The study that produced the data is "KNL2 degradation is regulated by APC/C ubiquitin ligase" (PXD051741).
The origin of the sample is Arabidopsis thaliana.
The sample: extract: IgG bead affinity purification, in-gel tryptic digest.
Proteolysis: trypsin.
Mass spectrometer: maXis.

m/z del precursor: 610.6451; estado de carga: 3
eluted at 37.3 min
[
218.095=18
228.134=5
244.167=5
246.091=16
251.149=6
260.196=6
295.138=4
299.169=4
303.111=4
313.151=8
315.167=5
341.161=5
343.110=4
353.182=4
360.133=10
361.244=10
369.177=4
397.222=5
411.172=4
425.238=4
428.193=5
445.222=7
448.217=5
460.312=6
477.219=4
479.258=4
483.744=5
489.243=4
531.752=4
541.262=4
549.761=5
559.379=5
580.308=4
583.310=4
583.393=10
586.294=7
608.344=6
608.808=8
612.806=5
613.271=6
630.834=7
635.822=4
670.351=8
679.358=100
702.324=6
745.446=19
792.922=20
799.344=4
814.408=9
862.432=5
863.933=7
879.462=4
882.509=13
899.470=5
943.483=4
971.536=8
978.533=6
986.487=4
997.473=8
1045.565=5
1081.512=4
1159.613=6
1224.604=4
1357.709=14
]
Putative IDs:
  NMGGIPTNYHGEVVTIK - near certain
Modified residues: none
Calculated mass: 1828.9142 Da
Matched intensity: 58%
Backbone bonds with an ion: 13 of 16
Protein: Succinate dehydrogenase [ubiquinone] flavoprotein subunit 1, mitochondrial (SDH1-1, O82663)
Protein positions: 398-414
Identified fragments:
260.196	y2
361.244	y3
460.312	y4
559.379	y5
745.446	y7
882.509	y8
1045.565	y9
1159.613	y10
580.308	y10²⁺
630.834	y11²⁺
1357.709	y12
679.358	y12²⁺
792.922	y15²⁺
246.091	b2
303.111	b3
360.133	b4
670.351	y12-H2O²⁺
343.110	b4-NH3
218.095	a2
228.134	int(GGI)
295.138	int(PTN-H2O)
313.151	int(PTN)
613.271	int(PTNYH)